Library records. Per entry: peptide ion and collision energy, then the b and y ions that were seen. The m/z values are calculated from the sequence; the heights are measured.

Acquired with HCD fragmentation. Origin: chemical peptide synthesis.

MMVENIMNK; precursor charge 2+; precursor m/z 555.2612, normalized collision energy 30
147.113; 16 (y(1)),
261.156; 19 (y(2)),
263.088; 43 (b(2)),
362.157; 8 (b(3)),
392.196; 21 (y(3)),
424.221; 3 (y(7)++),
505.280; 4 (y(4)),
619.323; 19 (y(5)),
748.366; 47 (y(6)),
847.434; 100 (y(7)),
978.475; 40 (y(8))

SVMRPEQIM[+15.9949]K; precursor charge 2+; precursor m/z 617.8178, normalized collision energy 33
147.113; 32 (y(1)),
187.108; 17 (b(2)),
294.148; 30 (y(2)),
407.232; 7 (y(3)),
414.705; 27 (b(7)++),
471.247; 6 (b(8)++),
474.249; 22 (b(4)),
700.345; 34 (b(6)),
828.403; 100 (b(7)),
941.487; 74 (b(8)),
1048.528; 11 (y(8)),
1088.523; 15 (b(9))

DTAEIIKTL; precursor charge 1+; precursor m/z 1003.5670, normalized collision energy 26
288.119; 4 (b(3)),
361.245; 39 (y(3)),
417.162; 62 (b(4)),
474.329; 22 (y(4)),
530.246; 100 (b(5)),
587.413; 7 (y(5)),
643.330; 41 (b(6)),
716.455; 2 (y(6)),
771.425; 7 (b(7)),
787.492; 3 (y(7)),
872.472; 59 (b(8)),
888.540; 6 (y(8))

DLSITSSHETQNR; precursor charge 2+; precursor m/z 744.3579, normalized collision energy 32
175.119; 9 (y(1)),
229.118; 41 (b(2)),
289.162; 7 (y(2)),
316.150; 64 (b(3)),
392.688; 11 (y(6)++),
417.220; 8 (y(3)),
429.234; 4 (b(4)),
436.204; 9 (y(7)++),
479.720; 14 (y(8)++),
518.268; 30 (y(4)),
530.244; 45 (y(9)++),
586.786; 24 (y(10)++),
630.302; 55 (y(11)++),
647.311; 29 (y(5)),
686.844; 13 (y(12)++),
704.346; 2 (b(7)),
784.370; 36 (y(6)),
841.405; 3 (b(8)),
871.402; 35 (y(7)),
958.434; 63 (y(8)),
970.448; 5 (b(9)),
1059.481; 100 (y(9)),
1071.495; 1 (b(10)),
1172.565; 17 (y(10)),
1199.554; 1 (b(11)),
1259.597; 18 (y(11))

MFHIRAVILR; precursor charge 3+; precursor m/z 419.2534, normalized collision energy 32
175.119; 78 (y(1)),
288.203; 10 (y(2)),
364.250; 14 (y(6)++),
401.287; 12 (y(3)),
420.793; 40 (y(7)++),
489.322; 100 (y(8)++),
562.856; 78 (y(9)++),
571.393; 19 (y(5))

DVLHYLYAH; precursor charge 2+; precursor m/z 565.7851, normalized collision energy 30
156.077; 100 (y(1)),
215.103; 29 (b(2)),
227.114; 28 (y(2)),
390.177; 13 (y(3)),
402.195; 57 (y(6)++),
458.737; 29 (y(7)++),
465.246; 25 (b(4)),
503.261; 17 (y(4)),
628.309; 24 (b(5)),
666.325; 40 (y(5)),
741.393; 16 (b(6)),
803.383; 35 (y(6)),
904.456; 24 (b(7)),
916.468; 6 (y(7)),
975.493; 13 (b(8))

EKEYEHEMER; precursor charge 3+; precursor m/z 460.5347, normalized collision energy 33
175.119; 30 (y(1)),
258.145; 3 (b(2)),
304.162; 12 (y(2)),
351.155; 81 (y(5)++),
408.680; 3 (b(6)++),
415.677; 11 (y(6)++),
435.202; 58 (y(3)),
497.208; 47 (y(7)++),
550.251; 2 (b(4)),
561.730; 52 (y(8)++),
564.245; 100 (y(4)),
625.777; 6 (y(9)++),
701.304; 46 (y(5)),
830.346; 21 (y(6)),
993.409; 6 (y(7)),
1122.452; 3 (y(8))

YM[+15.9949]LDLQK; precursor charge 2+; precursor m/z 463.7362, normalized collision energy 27
147.113; 18 (y(1)),
275.171; 13 (y(2)),
311.106; 38 (b(2)),
382.205; 6 (y(6)++),
388.255; 19 (y(3)),
503.282; 22 (y(4)),
539.217; 13 (b(4)),
616.366; 100 (y(5)),
652.301; 6 (b(5)),
763.402; 50 (y(6))

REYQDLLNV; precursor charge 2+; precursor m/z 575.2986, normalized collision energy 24
118.086; 6 (y(1)),
232.129; 49 (y(2)),
345.213; 7 (y(3)),
346.654; 6 (b(5)++),
403.196; 18 (b(6)++),
449.214; 1 (b(3)),
459.738; 16 (b(7)++),
516.759; 5 (b(8)++),
577.273; 6 (b(4)),
692.300; 31 (b(5)),
805.384; 75 (b(6)),
918.468; 100 (b(7)),
1032.511; 18 (b(8))

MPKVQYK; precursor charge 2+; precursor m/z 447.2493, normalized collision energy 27
147.113; 6 (y(1)),
229.101; 4 (b(2)),
310.176; 5 (y(2)),
333.203; 15 (y(5)++),
357.195; 2 (b(3)),
381.729; 100 (y(6)++),
438.235; 8 (y(3)),
456.264; 2 (b(4)),
537.303; 17 (y(4)),
584.323; 3 (b(5)),
665.398; 27 (y(5)),
747.386; 4 (b(6)),
762.451; 70 (y(6))

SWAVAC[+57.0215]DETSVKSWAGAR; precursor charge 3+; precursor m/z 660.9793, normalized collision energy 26
175.119; 2 (y(1)),
274.119; 57 (b(2)),
303.178; 2 (y(3)),
345.156; 38 (b(3)),
374.215; 3 (y(4)),
444.224; 7 (b(4)),
481.264; 1 (y(9)++),
515.261; 2 (b(5)),
531.788; 1 (y(10)++),
560.294; 2 (y(5)),
596.309; 4 (y(11)++),
647.326; 8 (y(6)),
653.823; 5 (y(12)++),
733.838; 27 (y(13)++),
769.357; 75 (y(14)++),
775.421; 7 (y(7)),
818.891; 49 (y(15)++),
854.410; 100 (y(16)++),
874.489; 2 (y(8)),
961.521; 3 (y(9)),
1062.569; 3 (y(10)),
1191.612; 2 (y(11)),
1306.639; 2 (y(12))

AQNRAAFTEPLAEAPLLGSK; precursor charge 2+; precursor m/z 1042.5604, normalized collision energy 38
147.113; 20 (y(1)),
200.103; 7 (b(2)),
234.145; 21 (y(2)),
291.166; 62 (y(3)),
404.250; 52 (y(4)),
470.247; 10 (b(4)),
517.334; 8 (y(5)),
541.284; 7 (b(5)),
543.770; 24 (b(10)++),
600.312; 17 (b(11)++),
612.321; 10 (b(6)),
614.387; 62 (y(6)),
635.831; 18 (b(12)++),
685.424; 16 (y(7)),
700.352; 9 (b(13)++),
735.870; 6 (b(14)++),
759.390; 21 (b(7)),
814.467; 3 (y(8)),
860.437; 16 (b(8)),
885.504; 3 (y(9)),
989.480; 100 (b(9)),
1095.641; 6 (y(11)),
1199.617; 15 (b(11)),
1270.654; 13 (b(12)),
1399.696; 47 (b(13)),
1470.734; 24 (b(14))

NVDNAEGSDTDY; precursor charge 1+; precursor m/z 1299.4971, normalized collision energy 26
214.119; 15 (b(2)),
297.108; 4 (y(2)),
329.146; 10 (b(3)),
398.156; 6 (y(3)),
443.188; 24 (b(4)),
514.226; 100 (b(5)),
600.215; 8 (y(5)),
643.268; 97 (b(6)),
657.236; 45 (y(6)),
700.290; 29 (b(7)),
786.279; 100 (y(7)),
787.322; 35 (b(8)),
857.316; 57 (y(8)),
902.349; 56 (b(9)),
971.359; 26 (y(9)),
1003.396; 43 (b(10)),
1086.386; 28 (y(10)),
1118.423; 64 (b(11)),
1185.454; 7 (y(11))

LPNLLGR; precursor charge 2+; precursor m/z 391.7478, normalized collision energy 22
211.144; 5 (b(2)),
232.140; 3 (y(2)),
325.187; 3 (b(3)),
335.206; 100 (y(6)++),
345.224; 7 (y(3)),
438.271; 2 (b(4)),
458.309; 5 (y(4)),
572.352; 18 (y(5)),
669.404; 13 (y(6))